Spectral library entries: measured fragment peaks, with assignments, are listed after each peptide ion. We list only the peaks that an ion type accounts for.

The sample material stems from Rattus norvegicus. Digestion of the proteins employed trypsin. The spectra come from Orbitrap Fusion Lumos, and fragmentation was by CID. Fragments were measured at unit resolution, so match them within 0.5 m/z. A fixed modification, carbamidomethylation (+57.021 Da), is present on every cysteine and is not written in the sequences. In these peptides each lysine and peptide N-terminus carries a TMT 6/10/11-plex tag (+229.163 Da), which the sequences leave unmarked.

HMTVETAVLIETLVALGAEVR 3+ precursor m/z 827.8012
274.24 57 y(2)
403.28 53 y(3)
474.28 180 y(4)
531.31 447 y(5)
532.27 116 y(5) iso1
549.96 61 b(8)++
606.37 72 b(9)++
644.42 194 y(6)
663.04 114 b(10)++
715.45 143 y(7)
716.41 79 y(7) iso1
727.62 149 b(11)++
778.21 157 b(12)++
814.60 92 y(8)
818.97 87 y(16)-H2O++
834.58 64 b(13)++
884.29 489 b(14)++
919.86 999 b(15)++
976.05 377 b(16)++
1004.89 618 b(17)++
1040.52 157 b(18)++
1105.00 212 b(19)++
1154.34 201 b(20)++
Certainty: 0.99

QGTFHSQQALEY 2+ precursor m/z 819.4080
499.33 22 b(3)-NH3
508.26 36 b(7)++
572.26 244 b(8)++
607.87 681 b(9)++
623.22 20 y(5)
663.34 46 b(4)
664.36 471 b(10)++
728.89 999 b(11)++
800.41 122 b(5)
801.45 42 b(5) iso1
810.60 148 prec-H2O++
887.43 59 b(6)
975.49 36 y(8)
997.53 14 b(7)-H2O
1015.55 86 b(7)
1143.61 35 b(8)
1214.62 33 b(9)
Certainty: 0.99

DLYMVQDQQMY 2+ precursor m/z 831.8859
313.17 158 y(2)
423.20 81 y(3)-H2O
441.15 103 y(3)
458.25 99 b(2)
621.38 363 b(3)
684.34 279 y(5)
752.39 554 b(4)
794.25 95 y(6)-H2O
812.36 774 y(6)
822.91 213 prec-H2O++
851.45 999 b(5)
911.47 389 y(7)
979.53 641 b(6)
1042.53 336 y(8)
1094.52 230 b(7)
1222.67 351 b(8)
1350.70 499 b(9)
Certainty: 0.99

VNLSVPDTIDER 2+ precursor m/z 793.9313
304.28 487 y(2)
329.20 86 b(1)
443.31 94 b(2)
528.35 64 a(3)
556.33 146 b(3)
633.32 806 y(5)
643.36 250 b(4)
724.44 244 b(5)-H2O
742.49 523 b(5)
785.14 344 prec-H2O++
845.32 333 y(7)
944.45 99 y(8)
954.56 854 b(7)
955.48 53 b(7) iso1
1031.52 250 y(9)
1055.61 62 b(8)
1258.68 291 y(11)
1283.76 999 b(10)
1284.85 52 b(10) iso1
1412.79 112 b(11)
Certainty: 0.99

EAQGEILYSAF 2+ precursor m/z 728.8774
324.18 204 y(3)
487.17 305 y(4)
600.18 363 y(5)
719.86 966 prec-H2O++
857.41 534 b(6)
970.57 944 b(7)
1133.65 999 b(8)
Certainty: 0.99